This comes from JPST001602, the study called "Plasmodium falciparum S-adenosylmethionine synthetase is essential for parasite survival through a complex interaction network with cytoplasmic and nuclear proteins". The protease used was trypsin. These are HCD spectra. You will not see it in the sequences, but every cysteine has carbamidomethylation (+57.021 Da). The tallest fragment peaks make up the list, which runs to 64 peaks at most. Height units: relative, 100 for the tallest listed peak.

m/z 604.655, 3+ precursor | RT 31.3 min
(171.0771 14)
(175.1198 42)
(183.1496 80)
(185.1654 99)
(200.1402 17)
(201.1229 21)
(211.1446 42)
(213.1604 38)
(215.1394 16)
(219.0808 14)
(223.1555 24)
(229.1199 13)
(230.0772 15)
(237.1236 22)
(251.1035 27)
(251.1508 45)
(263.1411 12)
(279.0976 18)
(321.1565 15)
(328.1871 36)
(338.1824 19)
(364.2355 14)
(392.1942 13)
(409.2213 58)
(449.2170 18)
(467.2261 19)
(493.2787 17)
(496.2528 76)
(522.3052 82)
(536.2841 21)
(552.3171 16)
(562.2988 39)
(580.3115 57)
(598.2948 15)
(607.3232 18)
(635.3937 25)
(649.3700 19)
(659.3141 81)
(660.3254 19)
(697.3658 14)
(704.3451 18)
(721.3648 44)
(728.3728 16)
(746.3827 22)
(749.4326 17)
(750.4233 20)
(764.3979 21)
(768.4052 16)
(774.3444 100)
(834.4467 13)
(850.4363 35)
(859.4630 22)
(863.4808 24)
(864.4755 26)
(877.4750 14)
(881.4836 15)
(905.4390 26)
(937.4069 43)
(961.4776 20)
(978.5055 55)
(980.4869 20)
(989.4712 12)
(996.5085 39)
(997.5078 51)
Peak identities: [(175.1198, "y1 +R"), (409.2213, "y3 +FS"), (522.3052, "y4 +I"), (635.3937, "y5 +I"), (749.4326, "y6 +N"), (863.4808, "y7 +N"), (978.5055, "y8 +D"), (251.1508, "b2 +HL"), (364.2355, "b3 +L"), (493.2787, "b4 +E"), (607.3232, "b5 +N"), (721.3648, "b6 +N"), (834.4467, "b7 +I"), (392.1942, "y3-NH3"), (961.4776, "y8-NH3"), (704.3451, "b6-NH3"), (223.1555, "a2")]
Top hit: HLLENNIDNNIIFSR - very strong
Formula: C79H126N24O25; Calculated monoisotopic mass: 1810.9326 Da; Matched intensity: 27%; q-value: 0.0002; Observed mass: 1810.943 Da; Order taken from the database: H1-L2, F13-S14
Another precursor seems to contribute: ELSHLPSLYDYSAYR, charge 3, m/z 605.30; its peaks: y2 338.1824, b4 467.2261, y4 496.2528, b5 580.3115, y5 659.3141, b7 764.3979, y6 774.3444, b8 877.4750, y7 937.4069